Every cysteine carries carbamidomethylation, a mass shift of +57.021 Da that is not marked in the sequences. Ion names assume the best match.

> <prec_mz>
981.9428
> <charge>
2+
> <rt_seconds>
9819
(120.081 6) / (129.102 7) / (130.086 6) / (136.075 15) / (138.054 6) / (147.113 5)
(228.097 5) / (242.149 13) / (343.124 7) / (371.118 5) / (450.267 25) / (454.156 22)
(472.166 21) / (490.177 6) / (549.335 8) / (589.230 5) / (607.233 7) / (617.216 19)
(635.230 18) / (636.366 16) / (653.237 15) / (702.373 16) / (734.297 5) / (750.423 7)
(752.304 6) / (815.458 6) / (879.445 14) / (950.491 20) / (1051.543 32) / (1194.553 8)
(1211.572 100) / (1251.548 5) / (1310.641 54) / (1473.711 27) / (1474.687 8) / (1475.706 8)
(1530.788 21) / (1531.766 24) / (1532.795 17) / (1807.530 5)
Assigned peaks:
  120.081 immonium F
  129.102 y1-H2O
  130.086 y1-NH3
  136.075 immonium Y
  147.113 y1
  371.118 b4-H2O
  450.267 y4
  472.166 b5-H2O
  490.177 b5
  549.335 y5
  635.230 b6-H2O
  636.366 y6
  653.237 b6
  734.297 b7-H2O
  750.423 y7
  752.304 b7
  879.445 y8
  950.491 y9
  1051.543 y10
  1194.553 y11-NH3
  1211.572 y11
  1310.641 y12
  1473.711 y13
Rank 1: EDSGTYVCTAENSVGFVK
Confidence in the match: confident, 99%
Modifications: only the fixed ones; Molecular formula: C83H127N21O32S; Calculated mass: 1961.8677 Da; Bond coverage: 11 of 17; Protein match: Hemicentin-1 (HMCN1, Q96RW7); Organism: Homo sapiens; Order not fixed by the main ion series: E1-T5, G15-V17

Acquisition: Sample origin: Homo sapiens. Recorded for this sample: fraction: 10. Digest: trypsin. Fragmentation method: HCD.